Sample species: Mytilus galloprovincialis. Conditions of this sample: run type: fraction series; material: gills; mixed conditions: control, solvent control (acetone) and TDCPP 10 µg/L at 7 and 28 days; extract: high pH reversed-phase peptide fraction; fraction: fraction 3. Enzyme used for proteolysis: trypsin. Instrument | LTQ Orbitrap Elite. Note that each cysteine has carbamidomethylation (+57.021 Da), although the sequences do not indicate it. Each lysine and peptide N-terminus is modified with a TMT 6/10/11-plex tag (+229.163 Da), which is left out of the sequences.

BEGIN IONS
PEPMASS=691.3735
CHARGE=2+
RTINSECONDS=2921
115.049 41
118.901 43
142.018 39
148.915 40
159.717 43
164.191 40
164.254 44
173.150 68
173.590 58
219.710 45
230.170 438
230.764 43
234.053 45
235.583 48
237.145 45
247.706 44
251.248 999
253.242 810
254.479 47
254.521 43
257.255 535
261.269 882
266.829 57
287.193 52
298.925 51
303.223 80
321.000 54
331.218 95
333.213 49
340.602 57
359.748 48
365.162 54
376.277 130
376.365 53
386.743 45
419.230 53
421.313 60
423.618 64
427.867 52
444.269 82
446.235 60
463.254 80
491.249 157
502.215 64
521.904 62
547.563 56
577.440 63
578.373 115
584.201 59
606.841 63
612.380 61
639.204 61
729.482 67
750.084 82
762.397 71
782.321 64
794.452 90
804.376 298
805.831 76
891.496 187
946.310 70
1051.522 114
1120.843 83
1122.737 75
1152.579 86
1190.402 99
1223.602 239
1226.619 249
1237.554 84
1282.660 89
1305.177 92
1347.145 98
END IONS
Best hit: TCPTDTTK (confidence 95%)
Calculated monoisotopic mass: 1380.7325 Da; Intensity explained: 20%; Taxon: Mytilus galloprovincialis; Precursor neutral mass: 1380.732 Da; Order not shown by the fragments: T4-D5
Fragment matches:
230.17 → whole tag
804.38 → b5
891.50 → y6
491.25 → b2
376.28 → y1
578.37 → y3
1051.52 → y7
331.22 → b1
794.45 → y5
303.22 → a1
463.25 → a2